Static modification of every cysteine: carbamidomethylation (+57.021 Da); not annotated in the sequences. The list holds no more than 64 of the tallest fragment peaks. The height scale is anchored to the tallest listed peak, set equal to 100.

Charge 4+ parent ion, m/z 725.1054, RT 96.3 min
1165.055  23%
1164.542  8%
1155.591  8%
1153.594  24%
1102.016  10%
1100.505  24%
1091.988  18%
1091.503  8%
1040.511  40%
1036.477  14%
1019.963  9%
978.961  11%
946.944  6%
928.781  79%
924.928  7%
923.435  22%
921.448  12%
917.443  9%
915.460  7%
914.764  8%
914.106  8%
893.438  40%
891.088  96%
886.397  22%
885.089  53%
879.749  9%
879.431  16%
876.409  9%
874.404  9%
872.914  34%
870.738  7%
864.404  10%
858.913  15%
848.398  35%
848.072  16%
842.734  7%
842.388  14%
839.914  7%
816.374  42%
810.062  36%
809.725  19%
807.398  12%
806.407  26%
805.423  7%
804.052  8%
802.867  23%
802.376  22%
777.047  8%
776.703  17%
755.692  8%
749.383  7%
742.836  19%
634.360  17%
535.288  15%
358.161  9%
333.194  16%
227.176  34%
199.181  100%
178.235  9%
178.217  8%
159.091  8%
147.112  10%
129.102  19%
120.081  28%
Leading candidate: unknown

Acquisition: Peptides were produced with trypsin as the protease. For these measurements the instrument was Orbitrap Fusion Lumos and fragmentation was done by HCD.